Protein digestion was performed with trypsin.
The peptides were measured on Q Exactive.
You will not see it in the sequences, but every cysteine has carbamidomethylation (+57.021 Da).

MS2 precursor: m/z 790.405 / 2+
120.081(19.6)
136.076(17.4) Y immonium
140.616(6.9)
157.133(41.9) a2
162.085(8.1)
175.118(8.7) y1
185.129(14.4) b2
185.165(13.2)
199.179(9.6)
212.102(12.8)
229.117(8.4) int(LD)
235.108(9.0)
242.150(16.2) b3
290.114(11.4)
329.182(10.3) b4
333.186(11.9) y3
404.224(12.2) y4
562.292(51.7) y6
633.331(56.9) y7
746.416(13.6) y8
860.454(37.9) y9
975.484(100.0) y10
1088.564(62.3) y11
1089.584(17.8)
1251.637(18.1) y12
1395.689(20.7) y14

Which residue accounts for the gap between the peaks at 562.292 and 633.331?
The two peaks differ by 71.039; this matches alanine (A), residue mass 71.037.

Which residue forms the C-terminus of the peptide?
Arginine, written R.

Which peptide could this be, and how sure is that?
1. AIGSYLDNLASAASAR, 99%

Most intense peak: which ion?
m/z 975.484 corresponds to y10, i.e. the last 10 residues (DNLASAASAR), charge 1+.

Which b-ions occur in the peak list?
b2, b3 and b4.

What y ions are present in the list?
y1, y3, y4, y6, y7, y8, y9, y10, y11, y12 and y14.

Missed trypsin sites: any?
There are none.